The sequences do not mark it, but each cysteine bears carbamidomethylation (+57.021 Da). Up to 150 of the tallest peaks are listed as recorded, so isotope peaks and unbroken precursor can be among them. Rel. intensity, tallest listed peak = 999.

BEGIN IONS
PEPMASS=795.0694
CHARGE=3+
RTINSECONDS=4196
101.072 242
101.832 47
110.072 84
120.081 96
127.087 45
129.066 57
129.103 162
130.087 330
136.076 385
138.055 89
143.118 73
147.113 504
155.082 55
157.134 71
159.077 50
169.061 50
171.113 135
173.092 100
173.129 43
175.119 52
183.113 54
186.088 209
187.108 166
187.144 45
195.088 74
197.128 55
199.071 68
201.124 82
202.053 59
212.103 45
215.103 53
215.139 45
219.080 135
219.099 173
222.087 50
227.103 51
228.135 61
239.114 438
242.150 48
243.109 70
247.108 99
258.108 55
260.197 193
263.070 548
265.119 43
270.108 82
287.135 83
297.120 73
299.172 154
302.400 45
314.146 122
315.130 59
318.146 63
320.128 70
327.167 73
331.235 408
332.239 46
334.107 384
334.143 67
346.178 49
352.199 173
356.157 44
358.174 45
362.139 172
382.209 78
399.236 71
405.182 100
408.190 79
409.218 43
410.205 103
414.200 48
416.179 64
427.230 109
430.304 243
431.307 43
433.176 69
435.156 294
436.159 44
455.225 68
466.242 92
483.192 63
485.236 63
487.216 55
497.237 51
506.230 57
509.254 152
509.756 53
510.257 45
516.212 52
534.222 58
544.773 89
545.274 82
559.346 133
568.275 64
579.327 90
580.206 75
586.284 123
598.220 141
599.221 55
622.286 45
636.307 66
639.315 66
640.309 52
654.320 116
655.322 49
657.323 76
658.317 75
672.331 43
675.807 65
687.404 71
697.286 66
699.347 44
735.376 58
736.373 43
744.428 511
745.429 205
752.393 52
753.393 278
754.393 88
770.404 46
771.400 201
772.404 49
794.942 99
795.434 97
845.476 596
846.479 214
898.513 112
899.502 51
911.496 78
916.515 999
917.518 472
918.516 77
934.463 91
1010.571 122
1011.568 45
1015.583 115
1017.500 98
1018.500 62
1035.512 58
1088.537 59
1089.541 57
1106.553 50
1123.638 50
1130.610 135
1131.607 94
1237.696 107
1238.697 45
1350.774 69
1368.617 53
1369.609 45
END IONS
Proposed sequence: IGQGASGTVYTAM(+15.99)DVATGQEVAIK (99%)
Modified residues: oxidation on M13; Calculated monoisotopic mass: 2382.1737 Da; Intensity explained: 68%; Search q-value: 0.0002; Protein match: Serine/threonine-protein kinase PAK 1 (PAK1, Q13153); Taxon: Homo sapiens; Observed mass: 2382.186 Da; Stretches of unproven order: I1-G2, G4-A5, S6-T8
Labelled peaks: 916.52 y9, 845.48 y8, 263.07 internal-M(+15.99)D, 744.43 y7, 147.11 y1, 917.52 y9 iso1, 331.24 y3, 136.08 immonium Y, 334.11 internal-AM(+15.99)D, 130.09 y1-NH3, 435.16 internal-TAM(+15.99)D, 753.39 b9-H2O, 430.30 y4, 101.07 immonium Q, 846.48 y8 iso1, 186.09 internal-GQ, 745.43 y7 iso1, 771.40 b9, 260.20 y2, 362.14 internal-M(+15.99)DV, 187.11 internal-DV-CO, 129.10 y1-H2O, 299.17 b3, 219.08 internal-AM(+15.99), 1130.61 y11, 171.11 b2, 559.35 y5, 314.15 internal-GQGA, 654.32 b8-H2O, 1015.58 y10, 427.23 b5, 410.21 b5-NH3, 173.09 internal-TA, 247.11 internal-YT-H2O, 1017.50 b11-H2O, 1131.61 y11 iso1, 934.46 b10, 754.39 b9-H2O iso1, 287.14 internal-TGQ, 201.12 internal-TV, 918.52 y9 iso2, 297.12 internal-GQE-H2O, 143.12 a2, 687.40 y6, 399.24 a5, 320.13 internal-TAM(+15.99), 243.11 internal-GQG, 433.18 internal-AM(+15.99)DV, 416.18 internal-TGQE, 483.19 internal-YTAM(+15.99), 1018.50 b11-H2O iso1, 1088.54 b12-H2O, 315.13 internal-GQE, 1035.51 b11, 1089.54 b12-H2O iso1, 129.07 internal-GA, 258.11 internal-QE, 155.08 internal-TA-H2O, 183.11 internal-TV-H2O, 1368.62 b14, 215.10 internal-DV, 497.24 b6-NH3, 1106.55 b12, 159.08 internal-AS, 655.32 b8-H2O iso1, 772.40 b9 iso1, 414.20 internal-GQEV, 332.24 y3 iso1, 1369.61 b14 iso1, 358.17 internal-ATGQ, 436.16 internal-TAM(+15.99)D iso1, 409.22 b5-H2O, 173.13 internal-TV-CO, 265.12 internal-YT, 431.31 y4 iso1, 672.33 b8

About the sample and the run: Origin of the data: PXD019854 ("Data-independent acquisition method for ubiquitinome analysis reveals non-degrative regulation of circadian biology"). The biological source of the sample is Homo sapiens. Lysis in SDC buffer, reduction/alkylation, trypsin/LysC digestion; basic reversed-phase fractionation into 96 fractions concatenated into pools; K-ε-GG antibody diGly enrichment; nanoLC (50 cm C18) on Q Exactive HF-X, DDA Top12 HCD for library. Recorded for this sample: strain: U2OS; material: cells; treatment: MG132 (proteasome inhibitor); dose: 10 µM; time: 4 h; medium: DMEM with 10% fetal bovine serum; extract: diGly (K-ε-GG) antibody enrichment; fraction: pool P1. The enzyme used for digestion was trypsin. The technique used to fragment the peptides was HCD.